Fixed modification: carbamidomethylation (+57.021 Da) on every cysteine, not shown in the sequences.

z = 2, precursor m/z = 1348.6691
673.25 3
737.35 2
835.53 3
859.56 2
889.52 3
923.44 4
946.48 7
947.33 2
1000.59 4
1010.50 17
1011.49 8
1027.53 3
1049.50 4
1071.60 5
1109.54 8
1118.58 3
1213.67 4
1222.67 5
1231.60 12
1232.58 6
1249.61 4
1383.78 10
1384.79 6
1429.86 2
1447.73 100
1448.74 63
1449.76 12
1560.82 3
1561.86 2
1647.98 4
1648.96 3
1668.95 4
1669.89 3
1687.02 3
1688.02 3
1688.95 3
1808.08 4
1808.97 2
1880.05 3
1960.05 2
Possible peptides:
  VVELTEFACSIPQLVSGETQM[Oxidation]VSR, probability 0.90
Formula: C115H190N30O40S2 | Calculated monoisotopic mass: 2695.3197 Da | Explained intensity: 76% | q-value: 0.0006 | Precursor neutral mass: 2695.324 Da | Order not fixed by the main ion series: V1-A8, P12-Q13, G17-E18, T19-R24
Peaks accounted for:
673.25 3 ?
737.35 2 y6
835.53 3 ?
859.56 2 ?
889.52 3 b8
923.44 4 y8
946.48 7 ?
947.33 2 ?
1000.59 4 ?
1010.50 17 y9
1011.49 8 y9 M+1
1027.53 3 ?
1049.50 4 b9
1071.60 5 ?
1109.54 8 y10
1118.58 3 b10-H2O
1213.67 4 ?
1222.67 5 y11
1231.60 12 b11-H2O
1232.58 6 ?
1249.61 4 b11
1383.78 10 ?
1384.79 6 ?
1429.86 2 y13-H2O
1447.73 100 y13
1448.74 63 y13 M+1
1449.76 12 ?
1560.82 3 y14
1561.86 2 y14 M+1
1647.98 4 y15
1648.96 3 y15 M+1
1668.95 4 b15-H2O
1669.89 3 ?
1687.02 3 b15
1688.02 3 b15 M+1
1688.95 3 ?
1808.08 4 ?
1808.97 2 ?
1880.05 3 ?
1960.05 2 b18

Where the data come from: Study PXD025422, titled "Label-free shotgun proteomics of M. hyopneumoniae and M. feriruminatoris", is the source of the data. Organisms in this study: Mesomycoplasma hyopneumoniae 232 and Mycoplasma feriruminatoris. Sample details: strain: 232; material: cells; medium: Hayflick medium without glucose with 0.5% sodium pyruvate; time: 48 h growth. Protein digestion was performed with trypsin. MS instrument: LTQ Orbitrap Velos | fragmentation: CID. MS2 resolution: low (0.5 m/z tolerance).